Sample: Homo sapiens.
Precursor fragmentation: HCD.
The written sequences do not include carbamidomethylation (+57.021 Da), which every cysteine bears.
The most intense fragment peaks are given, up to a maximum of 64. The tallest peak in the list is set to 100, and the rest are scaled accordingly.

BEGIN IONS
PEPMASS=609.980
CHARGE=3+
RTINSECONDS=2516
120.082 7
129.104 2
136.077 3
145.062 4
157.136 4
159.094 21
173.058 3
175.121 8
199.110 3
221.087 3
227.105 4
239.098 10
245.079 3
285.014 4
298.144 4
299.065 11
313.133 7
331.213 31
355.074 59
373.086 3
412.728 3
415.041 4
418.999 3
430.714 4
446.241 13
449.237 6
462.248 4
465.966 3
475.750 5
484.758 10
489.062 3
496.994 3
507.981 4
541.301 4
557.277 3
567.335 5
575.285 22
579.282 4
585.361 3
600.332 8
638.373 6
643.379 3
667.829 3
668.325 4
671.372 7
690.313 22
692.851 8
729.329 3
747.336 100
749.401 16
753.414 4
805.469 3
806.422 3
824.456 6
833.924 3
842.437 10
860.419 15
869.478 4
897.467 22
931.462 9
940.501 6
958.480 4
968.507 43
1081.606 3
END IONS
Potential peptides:
* DSKLRAPEALGDEDGVR	almost certain
Mods: none | Molecular formula: C75H126N24O29 | Share of listed intensity explained: 47% | Bonds covered: 11 of 16 | Source protein: Josephin-2 (JOSD2, Q8TAC2) | Neutral mass: 1826.918 Da
Annotated peaks:
175.121 y(1)
331.213 y(3)
446.241 y(4)
575.285 y(5)
690.313 y(6)
747.336 y(7)
860.419 y(8)
430.714 y(8)^2
931.462 y(9)
579.282 y(11)^2
692.851 y(13)^2
749.401 y(14)^2
1081.606 b(10)
541.301 b(10)^2
557.277 y(5)-H2O
729.329 y(7)-H2O
145.062 int(GD-CO)
173.058 int(GD)
199.110 int(PE-CO)
227.105 int(PE)
245.079 int(DE)
298.144 int(APE)